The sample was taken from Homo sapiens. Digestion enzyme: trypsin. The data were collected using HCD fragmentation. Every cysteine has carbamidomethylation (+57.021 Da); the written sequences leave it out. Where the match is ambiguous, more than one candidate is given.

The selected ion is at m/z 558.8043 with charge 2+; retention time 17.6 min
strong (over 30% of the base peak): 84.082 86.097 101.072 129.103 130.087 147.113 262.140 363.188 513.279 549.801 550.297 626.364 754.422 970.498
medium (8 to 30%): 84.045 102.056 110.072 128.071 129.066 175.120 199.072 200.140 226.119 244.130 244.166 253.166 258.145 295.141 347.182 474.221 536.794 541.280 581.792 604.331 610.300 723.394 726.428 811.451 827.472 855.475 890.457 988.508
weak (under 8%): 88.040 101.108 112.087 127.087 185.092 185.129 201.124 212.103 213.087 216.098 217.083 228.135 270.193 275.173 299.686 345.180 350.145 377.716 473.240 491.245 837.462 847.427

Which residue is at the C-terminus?
Residue: lysine (K).

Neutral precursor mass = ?
M = (m/z − 1.00728) × 2 = 1115.594 Da.

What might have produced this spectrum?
{"LRNELQTDK": "99%"}

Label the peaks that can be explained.
m/z 147.113: y1
m/z 129.103: y1-18
m/z 84.082: imm. K-17
m/z 86.097: imm. L/I
m/z 130.087: y1-17
m/z 262.140: y2
m/z 626.364: b5
m/z 970.498: b8
m/z 754.422: b6
m/z 363.188: y3
m/z 550.297: precursor-17^2+
m/z 549.801: precursor-18^2+
m/z 513.279: b4
m/z 101.072: imm. Q
m/z 84.045: imm. E-18
m/z 253.166: b2-17
m/z 474.221: y4-17
m/z 855.475: b7
m/z 102.056: imm. E
m/z 726.428: a6
m/z 827.472: a7
m/z 199.072: int. TD-18
m/z 244.130: y2-18
m/z 604.331: y5
m/z 101.108: imm. K
m/z 473.240: y4-18
m/z 270.193: b2
m/z 345.180: y3-18
m/z 491.245: y4
m/z 377.716: b6^2+
m/z 112.087: imm. R-17
m/z 217.083: int. TD
m/z 837.462: b7-18
m/z 88.040: imm. D

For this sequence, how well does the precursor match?
From the calculated m/z, 558.8040, an error of +0.5 ppm follows.